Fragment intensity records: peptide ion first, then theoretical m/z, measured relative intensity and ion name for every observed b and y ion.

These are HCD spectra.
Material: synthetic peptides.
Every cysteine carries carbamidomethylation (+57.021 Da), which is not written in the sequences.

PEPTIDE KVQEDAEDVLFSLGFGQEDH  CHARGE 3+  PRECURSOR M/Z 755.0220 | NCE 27
- 156.077 <410> = y1
- 271.104 <80> = y2
- 356.229 <20> = b3
- 400.146 <50> = y3
- 451.704 <50> = y8^2+
- 458.206 <90> = b8^2+
- 485.272 <20> = b4
- 495.220 <20> = y9^2+
- 507.741 <230> = b9^2+
- 528.205 <30> = y4
- 564.283 <180> = b10^2+
- 568.754 <70> = y10^2+
- 585.226 <350> = y5
- 600.299 <30> = b5
- 637.817 <90> = b11^2+
- 671.336 <60> = b6
- 681.333 <120> = b12^2+
- 732.295 <270> = y6
- 766.386 <50> = b14^2+
- 789.316 <999> = y7
- 800.378 <40> = b7
- 902.400 <160> = y8
- 915.405 <280> = b8
- 989.432 <260> = y9
- 1014.474 <430> = b9
- 1127.558 <290> = b10
- 1136.501 <180> = y10

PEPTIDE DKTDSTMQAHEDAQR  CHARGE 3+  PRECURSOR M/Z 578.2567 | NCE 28
- 244.129 <222> = b2
- 345.177 <55> = b3
- 374.215 <83> = y3
- 378.175 <83> = y6^2+
- 460.204 <55> = b4
- 489.242 <55> = y4
- 543.243 <111> = y9^2+
- 558.243 <55> = b10^2+
- 593.767 <83> = y10^2+
- 618.284 <111> = y5
- 637.283 <222> = y11^2+
- 680.278 <28> = b12^2+
- 694.797 <333> = y12^2+
- 745.320 <999> = y13^2+
- 755.343 <111> = y6
- 826.380 <83> = y7

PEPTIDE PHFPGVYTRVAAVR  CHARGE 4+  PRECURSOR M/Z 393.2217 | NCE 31
- 175.119 <120> = y1
- 235.119 <460> = b2
- 268.634 <20> = b5^2+
- 274.187 <10> = y2
- 336.219 <20> = y6^2+
- 345.224 <30> = y3
- 382.187 <150> = b3
- 386.743 <320> = y7^2+
- 416.262 <50> = y4
- 468.275 <999> = y8^2+
- 515.330 <60> = y5
- 517.809 <120> = y9^2+
- 536.262 <260> = b5
- 546.320 <150> = y10^2+
- 594.846 <10> = y11^2+
- 635.330 <40> = b6

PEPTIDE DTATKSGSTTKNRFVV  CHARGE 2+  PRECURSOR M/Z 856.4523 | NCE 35
- 217.082 <260> = b2
- 288.119 <190> = b3
- 389.167 <210> = b4
- 520.324 <60> = y4
- 598.325 <80> = y11^2+
- 604.294 <120> = b6
- 634.367 <120> = y5
- 662.373 <150> = y12^2+
- 674.844 <40> = b13^2+
- 712.896 <120> = y13^2+
- 748.415 <130> = y14^2+
- 762.462 <80> = y6
- 797.913 <120> = b15^2+
- 798.939 <100> = y15^2+
- 863.510 <120> = y7
- 964.557 <160> = y8
- 1051.589 <150> = y9
- 1078.537 <70> = b11
- 1108.611 <559> = y10
- 1195.643 <999> = y11
- 1323.738 <150> = y12

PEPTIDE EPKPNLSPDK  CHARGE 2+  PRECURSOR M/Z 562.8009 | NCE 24
- 147.113 <200> = y1
- 359.193 <400> = y3
- 446.225 <300> = y4
- 449.753 <500> = y8^2+
- 498.280 <999> = y9^2+
- 770.404 <599> = y7

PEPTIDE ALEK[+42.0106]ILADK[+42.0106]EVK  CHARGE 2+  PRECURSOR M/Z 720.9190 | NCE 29
- 147.113 <120> = y1
- 185.128 <200> = b2
- 246.181 <70> = y2
- 314.171 <30> = b3
- 375.224 <30> = y3
- 484.277 <380> = b4
- 545.329 <130> = y4
- 564.337 <40> = y9^2+
- 597.361 <160> = b5
- 628.858 <40> = y10^2+
- 660.356 <240> = y5
- 710.445 <30> = b6
- 731.393 <579> = y6
- 844.477 <999> = y7
- 957.562 <759> = y8
- 1127.667 <230> = y9
- 1256.710 <130> = y10

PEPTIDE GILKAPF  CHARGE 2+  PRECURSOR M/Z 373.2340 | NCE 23
- 166.086 <30> = y1
- 171.113 <250> = b2
- 263.139 <350> = y2
- 284.197 <30> = b3
- 288.181 <30> = y5^2+
- 334.176 <260> = y3
- 344.723 <310> = y6^2+
- 412.292 <20> = b4
- 462.271 <190> = y4
- 483.329 <170> = b5
- 575.355 <999> = y5
- 580.382 <30> = b6

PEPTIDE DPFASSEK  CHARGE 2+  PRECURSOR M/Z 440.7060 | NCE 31
- 147.113 <220> = y1
- 213.087 <310> = b2
- 276.155 <70> = y2
- 334.666 <30> = y6^2+
- 360.155 <140> = b3
- 363.187 <250> = y3
- 383.193 <440> = y7^2+
- 431.193 <50> = b4
- 450.219 <589> = y4
- 521.257 <999> = y5
- 668.325 <989> = y6
- 765.378 <60> = y7

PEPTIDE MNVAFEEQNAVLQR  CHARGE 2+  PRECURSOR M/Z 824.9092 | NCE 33
- 175.119 <180> = y1
- 246.091 <999> = b2
- 303.178 <150> = y2
- 345.159 <480> = b3
- 416.196 <110> = b4
- 416.262 <310> = y3
- 515.330 <130> = y4
- 543.781 <10> = y9^2+
- 563.265 <30> = b5
- 586.367 <100> = y5
- 692.307 <20> = b6
- 700.410 <170> = y6
- 821.350 <10> = b7
- 828.469 <190> = y7
- 957.511 <310> = y8
- 1086.554 <460> = y9
- 1134.488 <10> = b10
- 1233.622 <559> = y10
- 1304.659 <400> = y11
- 1403.728 <70> = y12

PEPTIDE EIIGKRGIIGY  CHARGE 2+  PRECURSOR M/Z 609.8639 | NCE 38
- 182.081 <250> = y1
- 239.103 <220> = y2
- 243.134 <340> = b2
- 352.187 <30> = y3
- 432.259 <20> = y8^2+
- 488.801 <150> = y9^2+
- 519.327 <20> = b10^2+
- 545.343 <20> = y10^2+
- 678.393 <110> = y6
- 697.436 <20> = b6
- 754.457 <60> = b7
- 806.488 <100> = y7
- 863.510 <999> = y8
- 867.541 <110> = b8
- 976.594 <939> = y9
- 980.625 <30> = b9
- 1037.647 <50> = b10
- 1089.678 <20> = y10

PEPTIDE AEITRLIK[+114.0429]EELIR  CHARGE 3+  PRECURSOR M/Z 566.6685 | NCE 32
- 175.119 <60> = y1
- 201.087 <200> = b2
- 288.203 <20> = y2
- 314.171 <10> = b3
- 342.706 <10> = b6^2+
- 401.287 <60> = y3
- 451.259 <30> = y6^2+
- 507.801 <20> = y7^2+
- 530.330 <80> = y4
- 571.320 <40> = b5
- 642.393 <70> = y9^2+
- 649.359 <20> = b10^2+
- 659.372 <180> = y5
- 684.404 <90> = b6
- 692.917 <500> = y10^2+
- 749.459 <999> = y11^2+
- 797.488 <80> = b7
- 813.981 <160> = y12^2+
- 901.510 <110> = y6
- 1014.594 <20> = y7
- 1127.678 <10> = y8

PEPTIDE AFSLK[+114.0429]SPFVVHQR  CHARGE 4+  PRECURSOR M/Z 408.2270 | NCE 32
- 175.119 <160> = y1
- 219.113 <220> = b2
- 220.622 <170> = y3^2+
- 270.156 <130> = y4^2+
- 294.836 <70> = y7^3+
- 303.178 <220> = y2
- 306.145 <110> = b3
- 319.690 <80> = y5^2+
- 393.224 <160> = y6^2+
- 440.236 <759> = y3
- 441.751 <480> = y7^2+
- 442.254 <270> = y10^3+
- 485.267 <230> = y8^2+
- 539.305 <999> = y4
- 606.336 <70> = y9^2+
- 638.373 <769> = y5
- 785.442 <460> = y6
- 882.494 <450> = y7
- 969.526 <200> = y8

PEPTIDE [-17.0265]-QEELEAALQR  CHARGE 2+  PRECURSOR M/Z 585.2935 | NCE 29
- 175.119 <150> = y1
- 241.082 <220> = b2
- 303.178 <190> = y2
- 370.124 <549> = b3
- 400.735 <30> = y7^2+
- 416.262 <390> = y3
- 483.209 <280> = b4
- 487.299 <480> = y4
- 558.336 <999> = y5
- 612.251 <180> = b5
- 683.288 <120> = b6
- 687.378 <789> = y6
- 754.325 <40> = b7
- 800.462 <120> = y7
- 929.505 <20> = y8